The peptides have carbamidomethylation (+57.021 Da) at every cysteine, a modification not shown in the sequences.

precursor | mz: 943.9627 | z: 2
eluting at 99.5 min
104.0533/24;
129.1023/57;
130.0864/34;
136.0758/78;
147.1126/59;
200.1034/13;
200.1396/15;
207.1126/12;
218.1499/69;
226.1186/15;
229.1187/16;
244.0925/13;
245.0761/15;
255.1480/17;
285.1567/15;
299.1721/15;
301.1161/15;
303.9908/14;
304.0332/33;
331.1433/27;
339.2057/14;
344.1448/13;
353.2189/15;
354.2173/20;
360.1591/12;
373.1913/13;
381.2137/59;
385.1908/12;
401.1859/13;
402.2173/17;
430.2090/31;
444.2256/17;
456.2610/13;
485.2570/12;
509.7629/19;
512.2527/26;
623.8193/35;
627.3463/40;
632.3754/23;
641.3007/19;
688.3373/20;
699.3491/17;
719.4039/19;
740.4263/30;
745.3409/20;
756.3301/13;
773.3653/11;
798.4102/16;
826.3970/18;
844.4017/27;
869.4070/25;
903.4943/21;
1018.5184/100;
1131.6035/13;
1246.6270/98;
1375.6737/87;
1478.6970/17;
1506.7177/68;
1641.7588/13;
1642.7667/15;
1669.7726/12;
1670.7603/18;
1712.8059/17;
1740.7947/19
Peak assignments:
147.11 → y1
218.15 → y2
381.21 → y3
512.25 → y4
641.30 → y5
756.33 → y6
869.41 → y7
627.35 → b5
740.43 → b6
903.49 → b7
1018.52 → b8
509.76 → b8^2
1131.60 → b9
1246.63 → b10
623.82 → b10^2
1375.67 → b11
688.34 → b11^2
1506.72 → b12
1669.77 → b13
129.10 → y1-H2O
130.09 → y1-NH3
200.14 → y2-H2O
745.34 → b12-NH3^2
229.12 → int. DI
245.08 → int. ED
344.14 → int. DLD
104.05 → immonium M
136.08 → immonium Y
Best candidate: ILREDIYDLDEMYAK
Conf.: 0.99
Mods: none | Mass error: -1.2 ppm | Share of listed intensity explained: 64% | Bonds covered: 10 of 14 | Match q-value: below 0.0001 | Protein: Cpp29 (HCBAA847_1424, A0AAI8QHD4) | Precursor neutral mass: 1885.911 Da | Order taken from the database: I1-D5

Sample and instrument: Taxonomy: Helicobacter cinaedi CCUG 18818 = ATCC BAA-847. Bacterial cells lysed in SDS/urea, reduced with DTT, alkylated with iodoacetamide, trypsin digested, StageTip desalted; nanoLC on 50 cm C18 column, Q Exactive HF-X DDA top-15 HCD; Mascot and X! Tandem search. The sample: strain: ATCC BAA-847. Digestion of the proteins employed trypsin.